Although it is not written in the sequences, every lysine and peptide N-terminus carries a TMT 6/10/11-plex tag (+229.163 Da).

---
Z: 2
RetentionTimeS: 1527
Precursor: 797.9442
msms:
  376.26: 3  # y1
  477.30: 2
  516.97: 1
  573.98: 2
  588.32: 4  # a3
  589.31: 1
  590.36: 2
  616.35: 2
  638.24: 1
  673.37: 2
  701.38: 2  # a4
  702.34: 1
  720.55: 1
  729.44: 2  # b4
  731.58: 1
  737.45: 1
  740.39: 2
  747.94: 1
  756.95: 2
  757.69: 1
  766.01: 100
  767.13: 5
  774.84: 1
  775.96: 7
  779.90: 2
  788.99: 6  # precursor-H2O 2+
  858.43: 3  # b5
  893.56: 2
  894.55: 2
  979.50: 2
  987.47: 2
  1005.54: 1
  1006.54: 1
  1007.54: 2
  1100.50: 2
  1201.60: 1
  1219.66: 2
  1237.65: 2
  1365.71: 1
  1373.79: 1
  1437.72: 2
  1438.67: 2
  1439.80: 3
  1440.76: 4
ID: EQELEM[+15.9949]TIK
Estimated probability: 0.90
Modified residues: oxidation on M6
Chemical formula: C63[13C]8H121N13[15N]2O23S
Theoretical neutral mass: 1593.8690 Da
Share of listed intensity explained: 10%
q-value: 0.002
Protein's organism: Homo sapiens

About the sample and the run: Organism: Homo sapiens. Digestion: trypsin. Mass spectrometer: Orbitrap Fusion Lumos. Fragmentation method: CID. MS2 resolution: low (0.5 m/z tolerance).